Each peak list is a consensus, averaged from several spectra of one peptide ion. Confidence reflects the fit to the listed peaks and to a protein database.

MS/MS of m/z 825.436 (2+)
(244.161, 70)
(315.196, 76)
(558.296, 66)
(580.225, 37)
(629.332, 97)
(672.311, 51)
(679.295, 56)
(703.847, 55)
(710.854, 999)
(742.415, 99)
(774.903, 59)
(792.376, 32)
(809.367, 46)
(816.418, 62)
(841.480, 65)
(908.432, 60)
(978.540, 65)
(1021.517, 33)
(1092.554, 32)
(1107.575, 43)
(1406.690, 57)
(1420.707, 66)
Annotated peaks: y2 (244.161), y3 (315.196), y5 (558.296), internal PSEEH (580.225), y6 (629.332), b6 (672.311), internal PSEEHV (679.295), b13^2 (703.847), y13^2 (710.854), y7 (742.415), y14^2 (774.903), b7 (809.367), p-H2O^2 (816.418), y8 (841.480), b8 (908.432), y9 (978.540), b9 (1021.517), b10 (1092.554), y10 (1107.575), b13 (1406.690), y13 (1420.707)
First choice: TKPSEEHVIAGWAPK 0.99
Mods: none | Molecular formula: C75H116N20O22 | Monoisotopic mass: 1648.8573 Da | Share of listed intensity explained: 99%

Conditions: The analysed material came from Zea mays. The spectra were recorded with CID fragmentation.